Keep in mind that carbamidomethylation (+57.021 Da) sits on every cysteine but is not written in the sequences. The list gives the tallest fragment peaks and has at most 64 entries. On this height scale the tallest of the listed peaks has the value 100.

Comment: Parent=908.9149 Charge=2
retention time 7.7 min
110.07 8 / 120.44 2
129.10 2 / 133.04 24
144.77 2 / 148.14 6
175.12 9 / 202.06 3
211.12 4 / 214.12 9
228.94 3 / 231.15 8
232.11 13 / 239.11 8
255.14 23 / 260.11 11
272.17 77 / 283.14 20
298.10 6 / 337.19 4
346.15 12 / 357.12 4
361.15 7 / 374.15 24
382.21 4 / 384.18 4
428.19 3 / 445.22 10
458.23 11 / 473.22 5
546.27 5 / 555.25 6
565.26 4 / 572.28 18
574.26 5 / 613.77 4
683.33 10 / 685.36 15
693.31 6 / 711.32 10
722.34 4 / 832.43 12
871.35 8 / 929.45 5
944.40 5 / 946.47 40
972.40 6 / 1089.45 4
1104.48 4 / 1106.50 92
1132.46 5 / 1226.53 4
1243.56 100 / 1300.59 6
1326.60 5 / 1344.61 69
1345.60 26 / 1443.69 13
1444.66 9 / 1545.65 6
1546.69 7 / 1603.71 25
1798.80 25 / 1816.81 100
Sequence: GGVCVTHCNFLNGEPR, 0.99
Chemical formula: C75H117N25O24S2 | Matched intensity: 84% | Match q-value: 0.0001 | Neutral mass: 1815.815 Da | Order not shown by the fragments: G1-V3, G13-E14
Peaks accounted for: 110.07: imm(H); 133.04: imm(C(cam)); 175.12: y1; 211.12: internal-TH-CO; 214.12: b3; 232.11: internal-VC-CO; 239.11: internal-TH; 255.14: y2-NH3; 260.11: internal-VC; 272.17: y2; 298.10: internal-HC; 346.15: a4; 361.15: internal-CVT; 374.15: b4; 384.18: y3-NH3; 445.22: a5; 458.23: y4; 473.22: b5; 546.27: a6; 555.25: y5-NH3; 572.28: y5; 574.26: b6; 613.77: y10-NH3++; 683.33: a7; 685.36: y6; 693.31: b7-H2O; 711.32: b7; 722.34: y12++; 832.43: y7; 871.35: b8; 929.45: y8-NH3; 946.47: y8; 1106.50: y9; 1132.46: b10; 1226.53: y10-NH3; 1243.56: y10; 1326.60: y11-H2O; 1344.61: y11; 1443.69: y12; 1545.65: b14; 1603.71: y13; 1816.81: prec

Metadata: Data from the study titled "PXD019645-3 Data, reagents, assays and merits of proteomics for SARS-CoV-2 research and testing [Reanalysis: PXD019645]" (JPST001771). Experimental condition: material: cells. Digestion: trypsin. MS instrument: Orbitrap Fusion Lumos.